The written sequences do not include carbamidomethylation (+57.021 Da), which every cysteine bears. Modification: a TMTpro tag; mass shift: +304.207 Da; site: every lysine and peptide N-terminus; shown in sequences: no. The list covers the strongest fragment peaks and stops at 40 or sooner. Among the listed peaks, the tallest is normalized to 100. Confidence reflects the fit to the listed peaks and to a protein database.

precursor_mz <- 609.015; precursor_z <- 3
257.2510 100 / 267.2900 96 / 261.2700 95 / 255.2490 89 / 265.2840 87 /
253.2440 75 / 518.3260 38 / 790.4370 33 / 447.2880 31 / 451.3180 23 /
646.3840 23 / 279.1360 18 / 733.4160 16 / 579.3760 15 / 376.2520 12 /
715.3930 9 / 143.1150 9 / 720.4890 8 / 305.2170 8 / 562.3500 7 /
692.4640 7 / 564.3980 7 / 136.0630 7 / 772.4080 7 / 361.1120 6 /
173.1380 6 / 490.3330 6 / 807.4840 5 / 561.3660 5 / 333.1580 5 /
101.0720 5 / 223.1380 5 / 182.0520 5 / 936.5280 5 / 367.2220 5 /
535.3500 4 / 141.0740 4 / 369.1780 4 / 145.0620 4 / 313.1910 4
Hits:
1. AAAQSGVEDLQK [near certain]
Bond coverage: 11 of 11
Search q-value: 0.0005
From protein: Golgin subfamily A member 2 isoform X2 (Golga2, A0A9J7G9E8)
Location: 361-372
Precursor neutral mass: 1824.023 Da
Fragment annotation: 451.3180 [y1], 579.3760 [y2], 692.4640 [y3], 807.4840 [y4], 936.5280 [y5], 376.2520 [b1], 447.2880 [b2], 518.3260 [b3], 646.3840 [b4], 733.4160 [b5], 790.4370 [b6], 561.3660 [y2-H2O], 562.3500 [y2-NH3], 490.3330 [a3], 101.0720 [imm. Q]

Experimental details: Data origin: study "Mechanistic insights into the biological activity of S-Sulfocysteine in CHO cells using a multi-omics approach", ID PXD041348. The sample was prepared from Cricetulus griseus. Conditions of this sample: run type: fraction series; strain: CHO-K1 GS; material: cells; extract: tryptic peptides, high pH reversed-phase fraction; fraction: fraction 2. Protein cleavage by trypsin. Spectra from timsTOF Pro.